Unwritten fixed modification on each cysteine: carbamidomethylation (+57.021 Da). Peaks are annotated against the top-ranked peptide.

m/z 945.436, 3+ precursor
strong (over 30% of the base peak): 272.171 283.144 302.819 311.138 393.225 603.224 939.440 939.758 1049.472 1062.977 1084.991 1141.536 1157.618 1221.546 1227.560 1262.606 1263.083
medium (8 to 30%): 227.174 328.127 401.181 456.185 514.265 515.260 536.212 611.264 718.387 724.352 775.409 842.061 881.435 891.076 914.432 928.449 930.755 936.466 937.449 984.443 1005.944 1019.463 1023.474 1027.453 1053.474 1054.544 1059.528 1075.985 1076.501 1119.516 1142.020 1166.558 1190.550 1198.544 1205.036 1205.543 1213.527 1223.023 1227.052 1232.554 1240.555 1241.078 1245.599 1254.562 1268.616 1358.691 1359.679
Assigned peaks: -
Peptide candidates: unidentified
Precursor neutral mass: 2833.286 Da

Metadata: The sample was sourced from Mus musculus. Conditions of this sample: strain: C57BL/6; material: jejunum enterocytes. Protease for the digest: trypsin. The spectra were recorded with HCD fragmentation.